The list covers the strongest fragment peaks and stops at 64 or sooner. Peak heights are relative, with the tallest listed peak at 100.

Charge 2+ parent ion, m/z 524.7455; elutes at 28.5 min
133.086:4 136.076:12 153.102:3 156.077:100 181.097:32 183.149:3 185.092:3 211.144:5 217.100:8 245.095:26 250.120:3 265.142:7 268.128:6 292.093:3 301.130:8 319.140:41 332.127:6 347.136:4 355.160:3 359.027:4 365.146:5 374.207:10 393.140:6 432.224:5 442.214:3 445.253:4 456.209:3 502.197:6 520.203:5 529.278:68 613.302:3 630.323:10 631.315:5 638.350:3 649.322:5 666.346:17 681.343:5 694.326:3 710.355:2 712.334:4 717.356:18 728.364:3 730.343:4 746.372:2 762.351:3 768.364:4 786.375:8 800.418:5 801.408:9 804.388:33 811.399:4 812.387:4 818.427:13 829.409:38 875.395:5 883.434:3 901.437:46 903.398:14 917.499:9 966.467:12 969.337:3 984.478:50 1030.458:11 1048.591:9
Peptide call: M(ox)PSSTPLYH, probability 0.99
Calculated mass: 1047.4695 Da
Precursor mass error: +6.6 ppm
Matched intensity: 72%
Bond coverage: 8 of 8
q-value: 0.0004
Precursor neutral mass: 1047.476 Da
Fragment ions:
- 136.076: immonium Y
- 156.077: y1+
- 181.097: b2-CH4SO+
- 183.149: internal PL-CO
- 185.092: internal PS
- 211.144: internal PL
- 217.100: a2+
- 245.095: b2+
- 265.142: y4++
- 268.128: b3-CH4SO+
- 301.130: y2-H2O+
- 319.140: y2+
- 332.127: b3+
- 355.160: b4-CH4SO+
- 374.207: internal PLY
- 432.224: y3+
- 442.214: y8-H2O++
- 456.209: b5-CH4SO+
- 502.197: b5-H2O+
- 520.203: b5+
- 529.278: y4+
- 630.323: y5+
- 666.346: b7-CH4SO+
- 712.334: b7-H2O+
- 717.356: y6+
- 730.343: b7+
- 786.375: y7-H2O+
- 804.388: y7+
- 829.409: b8-CH4SO+
- 875.395: b8-H2O+
- 883.434: y8-H2O+
- 901.437: y8+

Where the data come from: Sample: Homo sapiens. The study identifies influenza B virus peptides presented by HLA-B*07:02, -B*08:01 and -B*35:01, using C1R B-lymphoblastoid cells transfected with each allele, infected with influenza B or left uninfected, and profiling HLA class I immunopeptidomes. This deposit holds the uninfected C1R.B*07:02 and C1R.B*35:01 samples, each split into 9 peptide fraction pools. Experimental condition: strain: C1R.B*35:01; material: B-lymphoblastoid cells; genotype: transfected with HLA-B*35:01; treatment: uninfected; extract: HLA class I peptides immunopurified with W6/32 antibody; fraction: pool 2. The peptides were analyzed without enzymatic digestion. The instrument in this experiment was Q Exactive.